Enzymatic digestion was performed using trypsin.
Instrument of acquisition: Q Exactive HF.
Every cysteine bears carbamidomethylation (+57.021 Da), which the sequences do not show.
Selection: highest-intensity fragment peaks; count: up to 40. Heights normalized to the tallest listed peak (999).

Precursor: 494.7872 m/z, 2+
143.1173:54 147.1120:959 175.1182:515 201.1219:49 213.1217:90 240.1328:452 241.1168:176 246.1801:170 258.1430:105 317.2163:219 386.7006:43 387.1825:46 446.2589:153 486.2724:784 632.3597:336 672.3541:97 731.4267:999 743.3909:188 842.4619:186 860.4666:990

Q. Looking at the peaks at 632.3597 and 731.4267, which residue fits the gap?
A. Observed difference: 99.0670. Matching residue: valine (V). Residue mass: 99.0684.

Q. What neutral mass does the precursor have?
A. Taking the proton mass 1.00728 off the m/z and then multiplying by 2 gives 987.560 Da.

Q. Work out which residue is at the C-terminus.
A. K, lysine.

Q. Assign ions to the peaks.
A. 147.1120 is y1; 246.1801 is y2; 317.2163 is y3; 446.2589 is y4; 632.3597 is y6; 731.4267 is y7; 860.4666 is y8; 258.1430 is b2; 672.3541 is b6; 743.3909 is b7; 842.4619 is b8; 240.1328 is b2-H2O; 241.1168 is b2-NH3; 486.2724 is precursor-NH3²⁺; 387.1825 is int SVEA

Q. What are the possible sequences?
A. KEVSVEAVK
P(correct): 99%